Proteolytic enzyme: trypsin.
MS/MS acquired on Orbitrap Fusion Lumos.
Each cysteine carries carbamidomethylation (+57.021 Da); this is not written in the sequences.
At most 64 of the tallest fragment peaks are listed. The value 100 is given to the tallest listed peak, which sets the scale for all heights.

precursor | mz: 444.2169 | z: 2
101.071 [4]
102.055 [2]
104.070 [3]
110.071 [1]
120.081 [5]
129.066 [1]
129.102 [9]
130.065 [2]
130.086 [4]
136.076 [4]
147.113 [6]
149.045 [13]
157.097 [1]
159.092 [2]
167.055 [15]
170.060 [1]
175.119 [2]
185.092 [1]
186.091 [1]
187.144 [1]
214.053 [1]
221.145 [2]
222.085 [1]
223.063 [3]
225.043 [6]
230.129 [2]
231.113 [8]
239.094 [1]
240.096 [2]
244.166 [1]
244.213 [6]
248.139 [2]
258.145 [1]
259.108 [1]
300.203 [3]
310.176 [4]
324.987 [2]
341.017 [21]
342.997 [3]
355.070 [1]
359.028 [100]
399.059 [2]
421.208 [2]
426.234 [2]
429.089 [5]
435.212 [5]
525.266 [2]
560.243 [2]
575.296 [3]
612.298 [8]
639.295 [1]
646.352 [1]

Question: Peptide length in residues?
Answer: Residues: 7.

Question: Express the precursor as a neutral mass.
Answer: That works out to 886.419 Da: (m/z − 1.00728) × 2.

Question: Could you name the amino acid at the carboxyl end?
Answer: Lysine (K)

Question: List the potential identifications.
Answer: QFSSQYK
Probability correct: 98%
Competing matches: -

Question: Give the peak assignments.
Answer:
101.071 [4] a1
102.055 [2] ?
104.070 [3] ?
110.071 [1] ?
120.081 [5] immonium F
129.066 [1] ?
129.102 [9] y1-H2O
130.065 [2] ?
130.086 [4] y1-NH3
136.076 [4] immonium Y
147.113 [6] y1
149.045 [13] ?
157.097 [1] ?
159.092 [2] ?
167.055 [15] ?
170.060 [1] ?
175.119 [2] ?
185.092 [1] ?
186.091 [1] ?
187.144 [1] ?
214.053 [1] ?
221.145 [2] ?
222.085 [1] ?
223.063 [3] ?
225.043 [6] ?
230.129 [2] ?
231.113 [8] ?
239.094 [1] ?
240.096 [2] ?
244.166 [1] ?
244.213 [6] ?
248.139 [2] a2
258.145 [1] ?
259.108 [1] b2-NH3
300.203 [3] ?
310.176 [4] y2
324.987 [2] ?
341.017 [21] ?
342.997 [3] ?
355.070 [1] ?
359.028 [100] ?
399.059 [2] ?
421.208 [2] y3-NH3
426.234 [2] ?
429.089 [5] ?
435.212 [5] precursor-H2O²⁺
525.266 [2] y4
560.243 [2] b5-H2O
575.296 [3] ?
612.298 [8] y5
639.295 [1] ?
646.352 [1] ?

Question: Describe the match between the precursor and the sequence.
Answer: The theoretical value, m/z 444.2165, yields a relative error of +0.9 ppm.